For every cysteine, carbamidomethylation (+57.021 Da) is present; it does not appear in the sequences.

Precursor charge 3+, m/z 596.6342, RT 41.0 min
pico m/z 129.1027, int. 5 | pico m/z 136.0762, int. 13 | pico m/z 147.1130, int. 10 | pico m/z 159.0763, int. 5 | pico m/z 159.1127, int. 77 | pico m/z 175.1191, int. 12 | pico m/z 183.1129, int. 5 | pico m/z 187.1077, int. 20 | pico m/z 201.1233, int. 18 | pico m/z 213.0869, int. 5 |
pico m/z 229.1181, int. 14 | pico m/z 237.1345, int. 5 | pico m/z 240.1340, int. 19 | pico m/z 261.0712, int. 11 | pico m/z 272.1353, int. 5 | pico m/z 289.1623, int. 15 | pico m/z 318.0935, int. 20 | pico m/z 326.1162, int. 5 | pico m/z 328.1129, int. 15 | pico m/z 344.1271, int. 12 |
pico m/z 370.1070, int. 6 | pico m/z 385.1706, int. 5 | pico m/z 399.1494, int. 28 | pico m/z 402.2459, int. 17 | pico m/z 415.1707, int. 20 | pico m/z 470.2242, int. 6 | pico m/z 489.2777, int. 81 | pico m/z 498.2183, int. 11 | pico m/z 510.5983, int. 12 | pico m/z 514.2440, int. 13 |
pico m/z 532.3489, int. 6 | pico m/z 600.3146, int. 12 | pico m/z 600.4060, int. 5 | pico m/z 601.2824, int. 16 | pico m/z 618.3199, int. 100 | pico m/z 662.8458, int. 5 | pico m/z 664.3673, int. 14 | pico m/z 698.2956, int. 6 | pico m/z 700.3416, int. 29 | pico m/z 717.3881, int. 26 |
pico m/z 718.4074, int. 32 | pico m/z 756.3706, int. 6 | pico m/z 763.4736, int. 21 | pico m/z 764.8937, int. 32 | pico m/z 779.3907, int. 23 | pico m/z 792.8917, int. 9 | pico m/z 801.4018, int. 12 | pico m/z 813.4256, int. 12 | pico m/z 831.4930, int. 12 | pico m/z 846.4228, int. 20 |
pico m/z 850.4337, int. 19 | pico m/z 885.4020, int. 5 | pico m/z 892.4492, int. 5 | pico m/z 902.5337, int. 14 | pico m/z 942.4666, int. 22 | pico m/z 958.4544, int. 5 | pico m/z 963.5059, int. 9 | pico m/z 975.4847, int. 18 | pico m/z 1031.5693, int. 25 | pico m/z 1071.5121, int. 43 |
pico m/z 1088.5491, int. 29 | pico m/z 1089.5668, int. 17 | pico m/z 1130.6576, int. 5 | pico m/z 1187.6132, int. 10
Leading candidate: SVYNHVLEEVESLNR
Confidence in the match: firm, 99%
Mods: none; Molecular formula: C77H122N22O27; Theoretical neutral mass: 1786.8850 Da; Species: Homo sapiens; Measured neutral mass: 1786.881 Da
Annotated peaks: immonium Y (136.08), a_2 (159.11), y_1 (175.12), int SL-H2O (183.11), b_2 (187.11), int SL (201.12), int EV (229.12), int HV (237.13), y_2-NH3 (272.14), y_2 (289.16), y_3 (402.25), int YNH (415.17), y_4 (489.28), int VYNH (514.24), y_5-H2O (600.31), y_5 (618.32), y_11^2 (662.85), b_6 (700.34), y_6 (717.39), y_13-NH3^2 (792.89), y_13^2 (801.40), b_7 (813.43), b_8 (942.47), y_8-NH3 (958.45), b_9 (1071.51), y_9 (1088.55)

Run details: The sample was prepared from Homo sapiens. Fragmented using HCD.